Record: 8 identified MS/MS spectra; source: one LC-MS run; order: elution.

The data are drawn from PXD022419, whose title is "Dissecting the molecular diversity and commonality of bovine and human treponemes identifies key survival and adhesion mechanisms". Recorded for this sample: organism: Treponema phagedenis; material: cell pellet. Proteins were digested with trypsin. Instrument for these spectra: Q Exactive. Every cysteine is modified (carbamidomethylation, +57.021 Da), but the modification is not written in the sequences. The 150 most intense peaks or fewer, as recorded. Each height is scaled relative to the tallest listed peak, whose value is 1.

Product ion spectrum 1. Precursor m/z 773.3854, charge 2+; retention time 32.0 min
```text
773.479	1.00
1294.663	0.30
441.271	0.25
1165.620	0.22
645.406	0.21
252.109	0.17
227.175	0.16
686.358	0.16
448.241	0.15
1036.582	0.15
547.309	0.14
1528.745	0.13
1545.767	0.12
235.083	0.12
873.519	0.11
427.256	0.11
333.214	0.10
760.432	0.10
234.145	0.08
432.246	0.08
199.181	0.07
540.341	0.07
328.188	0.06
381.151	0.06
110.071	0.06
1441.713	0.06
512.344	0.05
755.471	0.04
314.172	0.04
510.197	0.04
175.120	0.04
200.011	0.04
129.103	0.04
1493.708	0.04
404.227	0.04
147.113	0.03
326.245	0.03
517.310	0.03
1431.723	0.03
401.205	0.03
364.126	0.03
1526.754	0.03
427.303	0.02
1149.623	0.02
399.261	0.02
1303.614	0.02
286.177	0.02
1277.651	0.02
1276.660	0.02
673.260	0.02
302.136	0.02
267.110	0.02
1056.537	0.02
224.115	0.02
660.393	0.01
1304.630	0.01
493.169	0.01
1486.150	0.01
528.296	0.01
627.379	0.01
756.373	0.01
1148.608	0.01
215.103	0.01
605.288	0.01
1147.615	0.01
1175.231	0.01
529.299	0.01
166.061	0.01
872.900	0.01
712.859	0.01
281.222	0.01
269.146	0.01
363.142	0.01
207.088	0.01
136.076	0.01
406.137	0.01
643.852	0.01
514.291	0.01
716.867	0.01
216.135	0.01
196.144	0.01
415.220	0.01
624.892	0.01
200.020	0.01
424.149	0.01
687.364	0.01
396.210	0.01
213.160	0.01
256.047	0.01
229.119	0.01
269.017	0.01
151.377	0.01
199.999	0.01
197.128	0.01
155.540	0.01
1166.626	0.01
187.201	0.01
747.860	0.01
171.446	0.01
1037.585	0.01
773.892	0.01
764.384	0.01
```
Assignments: y(1)+ +R = 175.12, y(4)+ +GAT = 404.23, y(5)+ +L = 517.31, y(6)+ +K = 645.41, y(7)+ +D = 760.43, y(8)+ +L = 873.52, y(9)+ +Y = 1036.58, y(10)+ +E = 1165.62, y(11)+ +E = 1294.66, y(12)+ +H = 1431.72, b(2)+ +NH = 252.11, b(3)+ +E = 381.15, b(4)+ +E = 510.20, b(5)+ +Y = 673.26, y(10)-H2O+ = 1147.62, y(10)-NH3+ = 1148.61, y(11)-H2O+ = 1276.66, y(11)-NH3+ = 1277.65, b(2)-NH3+ = 235.08, b(3)-H2O+ = 363.14, b(3)-NH3+ = 364.13, b(4)-NH3+ = 493.17, a(2)+ = 224.12, prec-H2O++ = 764.38, prec+ = 1545.77, internal LD = 229.12, internal HE = 267.11, immonium H = 110.07, immonium Y = 136.08, y(9)+ isotope = 1037.59, y(10)+ isotope = 1166.63
Top candidate: NHEEYLDKLGATR
Confidence: 99%

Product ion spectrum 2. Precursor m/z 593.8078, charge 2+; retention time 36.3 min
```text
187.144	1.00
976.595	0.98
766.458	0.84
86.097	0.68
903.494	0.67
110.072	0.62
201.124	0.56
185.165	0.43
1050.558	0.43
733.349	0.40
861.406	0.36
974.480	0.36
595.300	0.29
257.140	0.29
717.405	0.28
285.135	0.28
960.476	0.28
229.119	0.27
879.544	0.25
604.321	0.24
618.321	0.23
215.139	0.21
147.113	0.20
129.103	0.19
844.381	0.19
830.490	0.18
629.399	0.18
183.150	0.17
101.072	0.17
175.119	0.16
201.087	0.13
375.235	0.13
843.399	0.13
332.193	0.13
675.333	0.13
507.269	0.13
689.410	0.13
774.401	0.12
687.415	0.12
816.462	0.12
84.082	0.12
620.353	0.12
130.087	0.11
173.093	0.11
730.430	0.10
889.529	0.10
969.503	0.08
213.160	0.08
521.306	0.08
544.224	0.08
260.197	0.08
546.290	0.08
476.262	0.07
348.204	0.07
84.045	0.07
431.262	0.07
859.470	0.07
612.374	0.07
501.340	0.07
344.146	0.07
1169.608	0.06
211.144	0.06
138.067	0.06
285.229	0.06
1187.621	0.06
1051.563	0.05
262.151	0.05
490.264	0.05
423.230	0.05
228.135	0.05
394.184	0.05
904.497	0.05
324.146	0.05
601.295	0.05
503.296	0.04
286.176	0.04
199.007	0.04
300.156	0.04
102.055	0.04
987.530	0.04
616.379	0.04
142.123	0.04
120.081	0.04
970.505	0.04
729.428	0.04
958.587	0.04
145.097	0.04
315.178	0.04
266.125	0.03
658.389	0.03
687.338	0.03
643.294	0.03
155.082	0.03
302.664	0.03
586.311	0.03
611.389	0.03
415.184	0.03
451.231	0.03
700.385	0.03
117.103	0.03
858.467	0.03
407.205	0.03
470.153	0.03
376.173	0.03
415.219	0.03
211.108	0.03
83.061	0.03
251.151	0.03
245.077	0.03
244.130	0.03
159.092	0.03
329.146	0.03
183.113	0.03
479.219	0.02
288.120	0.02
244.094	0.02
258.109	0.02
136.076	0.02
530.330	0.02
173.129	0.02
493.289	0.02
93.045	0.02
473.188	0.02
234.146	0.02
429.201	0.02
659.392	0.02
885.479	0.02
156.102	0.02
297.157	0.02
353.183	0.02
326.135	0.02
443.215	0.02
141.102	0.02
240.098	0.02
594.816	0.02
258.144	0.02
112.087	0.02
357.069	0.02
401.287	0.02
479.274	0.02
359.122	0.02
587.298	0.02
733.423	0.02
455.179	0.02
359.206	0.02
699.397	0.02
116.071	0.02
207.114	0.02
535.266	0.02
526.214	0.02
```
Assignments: y(1)+ +R = 175.12, y(3)+ +LL = 401.29, y(4)+ +E = 530.33, y(5)+ +Q = 658.39, y(6)+ +A = 729.43, y(7)+ +E = 858.47, b(2)+ +AE = 201.09, b(3)+ +Q = 329.15, y(8)-NH3+ = 969.50, a(2)+ = 173.09, immonium E-H2O = 84.05, immonium L/I = 86.10, immonium Q = 101.07, immonium E = 102.06, immonium R-NH3 = 112.09, y(5)+ isotope = 659.39, y(8)-NH3+ isotope = 970.51
Top candidate: AEQEAQELLR
Confidence: 90%

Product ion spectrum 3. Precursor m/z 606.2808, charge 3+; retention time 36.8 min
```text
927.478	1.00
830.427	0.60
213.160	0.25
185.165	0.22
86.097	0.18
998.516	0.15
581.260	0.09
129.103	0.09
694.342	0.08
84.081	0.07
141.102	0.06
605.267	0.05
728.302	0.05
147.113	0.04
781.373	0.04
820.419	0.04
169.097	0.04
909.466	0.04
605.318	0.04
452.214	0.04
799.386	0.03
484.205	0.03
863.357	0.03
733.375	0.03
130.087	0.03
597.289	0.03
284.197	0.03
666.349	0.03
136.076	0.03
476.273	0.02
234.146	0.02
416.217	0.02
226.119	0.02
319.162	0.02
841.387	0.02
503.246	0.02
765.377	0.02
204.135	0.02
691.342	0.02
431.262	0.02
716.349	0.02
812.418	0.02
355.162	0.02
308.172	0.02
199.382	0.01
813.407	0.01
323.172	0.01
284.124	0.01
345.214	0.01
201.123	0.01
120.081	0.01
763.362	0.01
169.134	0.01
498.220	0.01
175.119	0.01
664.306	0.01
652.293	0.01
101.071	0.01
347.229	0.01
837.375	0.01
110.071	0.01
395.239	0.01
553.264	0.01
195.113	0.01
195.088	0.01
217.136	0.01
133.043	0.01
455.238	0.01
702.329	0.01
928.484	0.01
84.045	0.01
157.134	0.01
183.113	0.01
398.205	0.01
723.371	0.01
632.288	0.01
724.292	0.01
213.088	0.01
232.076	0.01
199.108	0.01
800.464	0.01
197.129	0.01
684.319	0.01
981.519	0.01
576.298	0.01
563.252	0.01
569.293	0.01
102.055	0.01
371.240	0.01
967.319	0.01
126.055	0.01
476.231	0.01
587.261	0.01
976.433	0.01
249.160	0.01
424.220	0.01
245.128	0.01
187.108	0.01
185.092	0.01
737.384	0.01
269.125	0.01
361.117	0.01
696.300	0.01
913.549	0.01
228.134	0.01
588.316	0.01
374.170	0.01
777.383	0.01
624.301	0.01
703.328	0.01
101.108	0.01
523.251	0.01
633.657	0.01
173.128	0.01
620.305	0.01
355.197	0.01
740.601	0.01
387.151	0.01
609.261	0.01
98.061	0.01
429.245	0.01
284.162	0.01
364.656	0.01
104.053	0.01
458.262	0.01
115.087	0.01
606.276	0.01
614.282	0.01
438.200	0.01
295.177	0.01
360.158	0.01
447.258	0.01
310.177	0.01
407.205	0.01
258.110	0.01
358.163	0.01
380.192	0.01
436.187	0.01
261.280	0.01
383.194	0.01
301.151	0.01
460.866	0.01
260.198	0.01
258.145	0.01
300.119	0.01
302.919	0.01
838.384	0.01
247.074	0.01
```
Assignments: y(1)+ +K = 147.11, y(2)+ +G = 204.14, y(3)+ +D = 319.16, y(4)+ +P = 416.22, y(5)+ +S = 503.25, y(6)+ +E = 632.29, y(8)+ +CA = 863.36, y(9)+ +L = 976.43, b(2)+ +GH = 195.09, b(3)+ +I = 308.17, b(7)+ = 728.30, b(7)++ = 364.66, b(8)+ +L = 841.39, y(1)-H2O+ = 129.10, y(1)-NH3+ = 130.09, y(2)-NH3+ = 187.11, y(3)-H2O+ = 301.15, y(4)-H2O+ = 398.21, y(6)-H2O+ = 614.28, b(6)-H2O+ = 563.25, b(7)-CH4SO+ = 664.31, prec+++ = 606.28, immonium E-H2O = 84.05, immonium K-NH3 = 84.08, immonium L/I = 86.10, immonium K = 101.11, immonium E = 102.06, immonium M = 104.05, immonium H = 110.07, immonium C(cam) = 133.04
Top candidate: GHISEGM[+15.9949]LLCAESPDGK
Confidence: 90%
Probably co-isolated: KGPSSYAPVSKPADVDPFEKGDK (4+), giving y(4)+ = 447.26, y(5)+ = 576.30, b(6)+ = 620.31, b(7)+ = 691.34, y(6)+ = 723.37, y(7)+ = 820.42

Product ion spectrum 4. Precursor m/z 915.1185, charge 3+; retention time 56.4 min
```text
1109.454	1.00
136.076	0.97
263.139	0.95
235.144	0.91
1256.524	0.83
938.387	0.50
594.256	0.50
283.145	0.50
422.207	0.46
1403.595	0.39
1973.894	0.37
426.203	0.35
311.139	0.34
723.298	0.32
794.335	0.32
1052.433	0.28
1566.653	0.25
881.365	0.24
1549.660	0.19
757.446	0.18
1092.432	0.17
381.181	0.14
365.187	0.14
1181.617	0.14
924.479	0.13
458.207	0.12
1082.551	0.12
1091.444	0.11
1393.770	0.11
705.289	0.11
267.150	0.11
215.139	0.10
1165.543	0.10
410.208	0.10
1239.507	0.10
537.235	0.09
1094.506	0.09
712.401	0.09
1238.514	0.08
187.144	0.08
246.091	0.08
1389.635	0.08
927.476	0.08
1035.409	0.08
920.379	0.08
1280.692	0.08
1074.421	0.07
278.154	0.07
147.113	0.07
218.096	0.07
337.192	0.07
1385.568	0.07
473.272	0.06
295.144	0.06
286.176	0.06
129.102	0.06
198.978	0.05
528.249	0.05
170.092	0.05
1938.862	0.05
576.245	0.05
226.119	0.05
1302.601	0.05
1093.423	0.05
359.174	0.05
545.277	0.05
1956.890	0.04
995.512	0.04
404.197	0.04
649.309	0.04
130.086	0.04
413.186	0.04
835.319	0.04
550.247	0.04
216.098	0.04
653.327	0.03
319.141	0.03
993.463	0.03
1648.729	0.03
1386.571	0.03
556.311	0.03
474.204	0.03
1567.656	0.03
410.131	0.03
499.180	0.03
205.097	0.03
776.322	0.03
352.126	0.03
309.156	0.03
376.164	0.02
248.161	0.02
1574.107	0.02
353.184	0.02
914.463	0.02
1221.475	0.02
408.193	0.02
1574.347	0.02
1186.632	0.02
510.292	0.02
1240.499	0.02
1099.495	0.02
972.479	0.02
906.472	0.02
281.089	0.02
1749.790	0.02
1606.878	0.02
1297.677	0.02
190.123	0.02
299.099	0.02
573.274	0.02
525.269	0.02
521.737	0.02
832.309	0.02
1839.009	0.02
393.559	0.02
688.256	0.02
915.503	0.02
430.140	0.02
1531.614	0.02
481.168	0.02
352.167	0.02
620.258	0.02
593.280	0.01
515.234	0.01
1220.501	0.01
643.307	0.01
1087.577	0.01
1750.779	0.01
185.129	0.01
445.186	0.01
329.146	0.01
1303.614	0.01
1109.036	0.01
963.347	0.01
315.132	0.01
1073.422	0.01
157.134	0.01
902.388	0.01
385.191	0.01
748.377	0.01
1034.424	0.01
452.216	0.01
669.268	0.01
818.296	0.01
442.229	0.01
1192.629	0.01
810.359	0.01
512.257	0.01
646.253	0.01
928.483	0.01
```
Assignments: y(6)+ = 649.31, y(7)+ +V = 748.38, y(9)+ +NM = 993.46, y(10)+ +T = 1094.51, y(11)+ +A = 1165.54, y(12)+ +H = 1302.60, y(13)+ +S = 1389.64, y(14)+ +C = 1549.66, y(15)+ +V = 1648.73, y(16)+ +T = 1749.79, b(2)+ +TI = 215.14, b(3)+ +A = 286.18, y(18)-H2O+ = 1956.89, b(5)-H2O+ = 510.29, a(2)+ = 187.14, y(12)+ isotope = 1303.61, y(16)+ isotope = 1750.78
Top candidate: TIALEAGIPQTVCSHATNMVCGSGLR
Confidence: 90%
Probably co-isolated: YVYFFGNGSAEGDGSMK (2+), giving y(1)+ = 147.11, b(2)+ = 263.14, y(2)+ = 278.15, y(3)+ = 365.19, y(4)+ = 422.21, b(3)+ = 426.20, y(5)+ = 537.24, b(4)+ = 573.27, y(6)+ = 594.26, y(7)+ = 723.30, y(8)+ = 794.34, y(9)+ = 881.37, y(10)+ = 938.39, y(11)+ = 1052.43, y(12)+ = 1109.45, y(13)+ = 1256.52, y(14)+ = 1403.60, y(15)+ = 1566.65

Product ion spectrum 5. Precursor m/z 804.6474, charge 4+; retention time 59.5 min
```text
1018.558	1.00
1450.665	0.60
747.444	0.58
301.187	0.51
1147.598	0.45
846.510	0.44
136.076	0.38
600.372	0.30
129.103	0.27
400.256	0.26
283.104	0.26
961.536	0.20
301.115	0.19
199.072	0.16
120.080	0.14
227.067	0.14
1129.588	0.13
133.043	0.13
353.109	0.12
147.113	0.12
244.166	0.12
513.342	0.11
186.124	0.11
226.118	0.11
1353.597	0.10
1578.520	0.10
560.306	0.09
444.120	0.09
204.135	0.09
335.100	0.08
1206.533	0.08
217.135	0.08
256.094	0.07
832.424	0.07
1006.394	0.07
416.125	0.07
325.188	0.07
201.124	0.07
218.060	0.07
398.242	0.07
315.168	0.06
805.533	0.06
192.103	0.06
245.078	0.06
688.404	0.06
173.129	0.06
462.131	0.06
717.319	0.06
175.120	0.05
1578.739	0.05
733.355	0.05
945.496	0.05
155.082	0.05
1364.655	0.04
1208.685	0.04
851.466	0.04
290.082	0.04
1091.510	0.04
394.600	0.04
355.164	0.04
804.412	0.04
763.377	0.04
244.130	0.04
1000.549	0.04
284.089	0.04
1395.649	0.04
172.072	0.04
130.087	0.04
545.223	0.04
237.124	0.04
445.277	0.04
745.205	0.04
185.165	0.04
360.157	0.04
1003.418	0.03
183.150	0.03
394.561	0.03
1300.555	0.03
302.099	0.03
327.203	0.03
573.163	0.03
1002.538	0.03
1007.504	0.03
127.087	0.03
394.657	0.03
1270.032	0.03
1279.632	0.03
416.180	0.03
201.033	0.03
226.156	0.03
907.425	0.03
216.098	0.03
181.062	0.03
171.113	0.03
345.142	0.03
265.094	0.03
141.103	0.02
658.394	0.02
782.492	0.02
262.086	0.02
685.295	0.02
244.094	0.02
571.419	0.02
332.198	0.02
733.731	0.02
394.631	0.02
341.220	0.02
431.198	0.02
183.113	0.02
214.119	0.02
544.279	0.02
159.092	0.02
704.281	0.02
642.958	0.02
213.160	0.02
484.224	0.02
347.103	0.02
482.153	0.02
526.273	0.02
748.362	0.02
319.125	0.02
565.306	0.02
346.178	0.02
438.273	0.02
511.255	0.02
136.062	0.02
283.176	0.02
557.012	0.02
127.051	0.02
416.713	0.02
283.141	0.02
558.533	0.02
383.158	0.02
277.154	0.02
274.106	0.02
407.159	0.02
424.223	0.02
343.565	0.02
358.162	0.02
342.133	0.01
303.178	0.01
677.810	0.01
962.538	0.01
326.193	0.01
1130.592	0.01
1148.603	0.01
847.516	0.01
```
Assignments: y(1)+ +K = 147.11, y(2)+ +G = 204.14, y(3)+ +Q = 332.20, y(4)+ +L = 445.28, y(5)+ +D = 560.31, y(6)+ +K = 688.40, y(9)+ +CNE = 1091.51, y(10)+ +D = 1206.53, y(11)+ +F = 1353.60, y(12)+ +P = 1450.67, y(12)+++ = 484.22, b(6)+ = 733.36, b(7)+ +V = 832.42, b(7)++ = 416.71, b(8)+ +L = 945.50, y(1)-H2O+ = 129.10, y(1)-NH3+ = 130.09, y(2)-H2O+ = 186.12, y(3)-NH3+ = 315.17, y(12)-NH3++ = 717.32, a(2)+ = 237.12, internal PQV = 325.19, internal QVL = 341.22, internal TEN = 345.14, internal PFD = 360.16, internal ENY = 407.16, internal PQVL = 438.27, immonium F = 120.08, immonium C(cam) = 133.04, immonium Y = 136.08, internal PQV isotope = 326.19
Top candidate: YTDKPQVLTENYLSLPFDCNEKDLQGK
Confidence: 90%
Probably co-isolated: EDGCEGDVFSLVGPK (2+), giving y(2)+ = 244.17, b(2)+ = 245.08, y(3)+ = 301.19, b(3)+ = 302.10, y(4)+ = 400.26, b(4)+ = 462.13, y(5)+ = 513.34, y(6)+ = 600.37, y(7)+ = 747.44, y(8)+ = 846.51, y(9)+ = 961.54, y(10)+ = 1018.56, y(11)+ = 1147.60, y(13)+ = 1364.66

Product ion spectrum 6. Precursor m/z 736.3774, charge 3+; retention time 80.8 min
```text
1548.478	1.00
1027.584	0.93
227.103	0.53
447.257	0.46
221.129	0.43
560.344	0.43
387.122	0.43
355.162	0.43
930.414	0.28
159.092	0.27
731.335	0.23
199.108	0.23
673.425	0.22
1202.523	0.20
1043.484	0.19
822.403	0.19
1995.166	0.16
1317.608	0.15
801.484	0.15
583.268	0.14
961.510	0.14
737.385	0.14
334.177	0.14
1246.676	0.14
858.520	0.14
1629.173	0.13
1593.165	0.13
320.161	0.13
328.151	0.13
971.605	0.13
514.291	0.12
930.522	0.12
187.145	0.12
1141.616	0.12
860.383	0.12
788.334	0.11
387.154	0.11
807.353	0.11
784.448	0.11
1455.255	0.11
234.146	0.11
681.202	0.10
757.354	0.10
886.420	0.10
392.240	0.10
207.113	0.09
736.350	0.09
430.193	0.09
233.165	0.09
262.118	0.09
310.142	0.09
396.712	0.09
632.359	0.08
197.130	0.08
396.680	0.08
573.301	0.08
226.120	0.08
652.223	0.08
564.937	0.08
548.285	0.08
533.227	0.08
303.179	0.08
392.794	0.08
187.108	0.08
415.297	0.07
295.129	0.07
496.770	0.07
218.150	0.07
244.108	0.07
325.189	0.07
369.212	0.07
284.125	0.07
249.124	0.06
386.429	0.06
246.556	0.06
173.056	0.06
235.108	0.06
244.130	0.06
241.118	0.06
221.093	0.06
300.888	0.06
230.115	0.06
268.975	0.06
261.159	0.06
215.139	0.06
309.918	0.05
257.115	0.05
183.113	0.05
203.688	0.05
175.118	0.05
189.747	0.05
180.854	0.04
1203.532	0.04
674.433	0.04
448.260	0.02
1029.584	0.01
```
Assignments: y(2)+ +AK = 218.15, y(4)+ +TQ = 447.26, y(5)+ +L = 560.34, y(6)+ +I = 673.43, y(7)+ +Q = 801.48, y(8)+ +E = 930.52, y(9)+ +P = 1027.58, y(9)++ = 514.29, y(10)+ +N = 1141.62, b(2)+ +TF = 249.12, y(7)-NH3+ = 784.45, y(7)-H2O++ = 392.24, b(7)-H2O+ = 788.33, a(2)+ = 221.13, internal PEQ = 355.16, immonium W = 159.09, y(4)+ isotope = 448.26, y(6)+ isotope = 674.43
Top candidate: TFQGGWELFNPEQILTQAK
Confidence: 99%

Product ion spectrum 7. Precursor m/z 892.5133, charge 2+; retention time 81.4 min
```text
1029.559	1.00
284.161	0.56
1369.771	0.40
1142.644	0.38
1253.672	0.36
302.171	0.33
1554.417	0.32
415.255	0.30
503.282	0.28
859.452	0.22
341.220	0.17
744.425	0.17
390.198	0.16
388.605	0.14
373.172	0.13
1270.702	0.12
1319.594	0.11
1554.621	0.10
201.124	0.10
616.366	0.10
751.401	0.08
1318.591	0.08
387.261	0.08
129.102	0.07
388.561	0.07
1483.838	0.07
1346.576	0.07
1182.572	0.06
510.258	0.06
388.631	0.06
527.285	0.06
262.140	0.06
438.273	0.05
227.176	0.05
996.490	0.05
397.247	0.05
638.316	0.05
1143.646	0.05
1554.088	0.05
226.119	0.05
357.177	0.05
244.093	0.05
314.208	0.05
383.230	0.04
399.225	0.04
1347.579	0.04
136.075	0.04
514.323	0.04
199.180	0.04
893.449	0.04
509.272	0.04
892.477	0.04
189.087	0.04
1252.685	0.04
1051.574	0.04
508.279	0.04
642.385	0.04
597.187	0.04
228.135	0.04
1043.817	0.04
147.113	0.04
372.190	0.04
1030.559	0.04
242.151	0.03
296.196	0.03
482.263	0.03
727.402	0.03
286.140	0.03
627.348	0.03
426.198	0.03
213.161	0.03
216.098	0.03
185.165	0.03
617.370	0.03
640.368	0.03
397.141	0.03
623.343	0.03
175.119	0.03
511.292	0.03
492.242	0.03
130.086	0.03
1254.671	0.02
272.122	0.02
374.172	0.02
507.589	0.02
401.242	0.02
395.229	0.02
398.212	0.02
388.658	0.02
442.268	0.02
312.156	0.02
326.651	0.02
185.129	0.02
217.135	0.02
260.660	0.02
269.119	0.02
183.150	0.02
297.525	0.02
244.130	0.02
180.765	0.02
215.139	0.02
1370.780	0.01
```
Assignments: y(1)+ +K = 147.11, y(2)+ +D = 262.14, y(3)+ +Q = 390.20, y(4)+ +L = 503.28, y(5)+ +L = 616.37, y(6)+ +Q = 744.43, y(7)+ +D = 859.45, y(9)+ +GL = 1029.56, y(10)+ +L = 1142.64, y(11)+ +Q = 1270.70, y(12)+ +V = 1369.77, b(2)+ +TS = 189.09, b(3)+ +L = 302.17, b(4)+ +L = 415.26, b(5)+ +V = 514.32, b(6)+ +Q = 642.39, y(1)-H2O+ = 129.10, y(1)-NH3+ = 130.09, y(2)-H2O+ = 244.13, y(3)-H2O+ = 372.19, y(3)-NH3+ = 373.17, y(6)-NH3+ = 727.40, y(11)-H2O+ = 1252.69, y(11)-NH3+ = 1253.67, b(3)-H2O+ = 284.16, b(4)-H2O+ = 397.25, a(4)+ = 387.26, internal LV-CO = 185.17, internal LL-CO = 199.18, internal SL = 201.12, internal LV = 213.16, internal DQ-CO = 216.10, internal LL = 227.18, internal VQ = 228.14, internal QL = 242.15, internal DQ = 244.09, internal GLD = 286.14, internal SLL-H2O = 296.20, internal SLL = 314.21, internal LVQ = 341.22, internal LDQ = 357.18, internal LGLD = 399.23, y(3)-NH3+ isotope = 374.17, y(5)+ isotope = 617.37, y(9)+ isotope = 1030.56, y(10)+ isotope = 1143.65, y(11)-NH3+ isotope = 1254.67, y(12)+ isotope = 1370.78
Top candidate: TSLLVQLGLDQLLQDK
Confidence: 99%

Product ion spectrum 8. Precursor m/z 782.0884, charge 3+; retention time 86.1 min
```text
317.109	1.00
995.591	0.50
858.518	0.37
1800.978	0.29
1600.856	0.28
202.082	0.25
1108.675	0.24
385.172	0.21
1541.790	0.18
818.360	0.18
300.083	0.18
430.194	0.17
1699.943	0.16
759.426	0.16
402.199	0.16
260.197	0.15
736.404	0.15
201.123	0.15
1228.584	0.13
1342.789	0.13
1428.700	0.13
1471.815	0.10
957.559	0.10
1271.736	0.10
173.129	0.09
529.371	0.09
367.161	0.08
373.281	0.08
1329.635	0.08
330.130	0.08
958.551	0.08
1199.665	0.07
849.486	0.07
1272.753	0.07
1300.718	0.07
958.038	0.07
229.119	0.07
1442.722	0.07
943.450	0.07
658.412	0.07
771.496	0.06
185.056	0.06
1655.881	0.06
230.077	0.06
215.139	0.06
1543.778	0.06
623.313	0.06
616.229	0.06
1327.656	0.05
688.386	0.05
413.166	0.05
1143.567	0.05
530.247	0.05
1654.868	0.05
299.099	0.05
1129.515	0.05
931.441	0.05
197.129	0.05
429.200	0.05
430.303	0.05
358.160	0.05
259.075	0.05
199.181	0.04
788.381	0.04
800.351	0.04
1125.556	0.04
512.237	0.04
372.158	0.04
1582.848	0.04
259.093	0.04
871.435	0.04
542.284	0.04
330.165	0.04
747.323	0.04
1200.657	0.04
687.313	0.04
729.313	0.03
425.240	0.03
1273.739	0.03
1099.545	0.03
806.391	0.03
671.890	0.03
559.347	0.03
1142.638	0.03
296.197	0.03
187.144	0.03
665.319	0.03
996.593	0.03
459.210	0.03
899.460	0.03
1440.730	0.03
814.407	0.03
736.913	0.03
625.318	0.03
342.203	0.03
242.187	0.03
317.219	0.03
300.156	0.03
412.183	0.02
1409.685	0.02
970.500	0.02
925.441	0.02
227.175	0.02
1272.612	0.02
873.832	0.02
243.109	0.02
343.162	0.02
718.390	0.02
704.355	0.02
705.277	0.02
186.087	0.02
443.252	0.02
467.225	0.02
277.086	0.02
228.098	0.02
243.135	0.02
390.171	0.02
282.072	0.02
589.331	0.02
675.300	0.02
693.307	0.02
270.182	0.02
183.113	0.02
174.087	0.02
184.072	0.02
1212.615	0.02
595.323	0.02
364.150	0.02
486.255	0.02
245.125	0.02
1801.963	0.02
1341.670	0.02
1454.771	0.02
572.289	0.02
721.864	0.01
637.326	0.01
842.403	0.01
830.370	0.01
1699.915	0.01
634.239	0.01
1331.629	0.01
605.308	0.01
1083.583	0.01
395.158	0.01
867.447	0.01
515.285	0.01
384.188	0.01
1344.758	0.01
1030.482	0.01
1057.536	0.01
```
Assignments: y(2)+ +IK = 260.20, y(3)+ +G = 317.22, y(4)+ +L = 430.30, y(5)+ +E = 559.35, y(6)+ +E = 688.39, y(7)+ +A = 759.43, y(9)+ +VV = 957.56, y(11)+ +GQ = 1142.64, y(12)+ +G = 1199.67, y(13)+ +T = 1300.72, b(2)+ +EM[+15.9949] = 277.09, b(3)+ +L = 390.17, b(5)+ +ED = 634.24, b(6)+ +I = 747.32, b(7)+ +A = 818.36, b(8)+ +I = 931.44, y(2)-H2O+ = 242.19, b(2)-H2O+ = 259.08, b(3)-H2O+ = 372.16, b(5)-H2O+ = 616.23, b(6)-H2O+ = 729.31, b(7)-H2O+ = 800.35, b(8)-CH4SO+ = 867.45
Top candidate: EM[+15.9949]LEDIAILTGGQVVAEELGIK
Confidence: 90%
Probably co-isolated: SNDIITVEEAYLHSIEGVIIK (3+), giving b(2)+ = 202.08, b(3)+ = 317.11, y(3)+ = 373.28, b(4)+ = 430.19, y(5)+ = 529.37, y(6)+ = 658.41, y(7)+ = 771.50, y(9)+ = 995.59, y(10)+ = 1108.68, y(11)+ = 1271.74, y(13)+ = 1471.82, y(14)+ = 1600.86, y(16)+ = 1800.98